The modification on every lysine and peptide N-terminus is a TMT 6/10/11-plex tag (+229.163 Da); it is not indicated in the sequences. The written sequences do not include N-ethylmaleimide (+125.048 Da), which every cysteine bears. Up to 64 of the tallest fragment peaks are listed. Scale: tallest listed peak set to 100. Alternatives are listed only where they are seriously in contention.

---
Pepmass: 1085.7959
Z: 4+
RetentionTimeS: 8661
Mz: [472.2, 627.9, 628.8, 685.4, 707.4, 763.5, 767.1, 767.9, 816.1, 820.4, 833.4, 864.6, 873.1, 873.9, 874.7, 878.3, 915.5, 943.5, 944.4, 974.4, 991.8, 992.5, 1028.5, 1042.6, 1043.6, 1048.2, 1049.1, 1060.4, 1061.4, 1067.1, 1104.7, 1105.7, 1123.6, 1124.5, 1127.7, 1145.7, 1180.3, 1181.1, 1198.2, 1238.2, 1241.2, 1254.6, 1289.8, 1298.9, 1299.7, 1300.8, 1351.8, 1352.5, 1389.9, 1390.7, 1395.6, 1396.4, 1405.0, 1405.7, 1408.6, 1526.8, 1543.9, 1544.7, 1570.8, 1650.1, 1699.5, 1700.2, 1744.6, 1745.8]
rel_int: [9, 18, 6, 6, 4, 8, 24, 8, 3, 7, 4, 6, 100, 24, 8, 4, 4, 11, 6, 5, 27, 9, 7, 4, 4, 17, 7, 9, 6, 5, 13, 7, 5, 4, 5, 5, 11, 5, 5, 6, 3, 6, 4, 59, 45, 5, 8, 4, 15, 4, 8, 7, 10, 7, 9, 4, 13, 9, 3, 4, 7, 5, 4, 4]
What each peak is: b6++ = 472.2; b9++ = 627.9; b12++ = 763.5; y11++ = 767.1; y7+ = 833.4; y13++ = 873.1; a6+ = 915.5; b6+ = 943.5; b15++ = 991.8; b16++ = 1048.2; y9+ = 1060.4; y9+ iso1 = 1061.4; y16++ = 1067.1; b17++ = 1104.7; y17++ = 1123.6; y18++ = 1180.3; b19++ = 1241.2; b9+ = 1254.6; b20++ = 1298.9; y20++ = 1351.8; b22++ = 1405.0; y21++ = 1408.6; y24++ = 1543.9; y26++ = 1650.1; y27++ = 1699.5; y13+ = 1744.6; y13+ iso1 = 1745.8
Top hit: IMRPTDVPDTGLLCDLLWSDPDKDVQGWGENDR
Posterior probability: 99%
Modified residues: only the fixed ones
Elemental formula: C184[13C]8H297N47[15N]2O61S2
Theoretical neutral mass: 4339.1295 Da
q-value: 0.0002
From protein: Serine/threonine-protein phosphatase PP1-beta catalytic subunit (Ppp1cb, P62141)
Precursor neutral mass: 4339.154 Da
Residues the ladder does not order: I1-D6, P8-D9, T10-L12, C14-D15, W18-S19, P21-D22, K23-D24, V25-Q26, G27-R33

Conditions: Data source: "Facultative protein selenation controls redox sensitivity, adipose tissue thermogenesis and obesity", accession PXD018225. The sample was sourced from Mus musculus. Digestion of the proteins employed trypsin. Acquisition: CID on LTQ Orbitrap Velos. Fragments were measured at unit resolution, so match them within 0.5 m/z.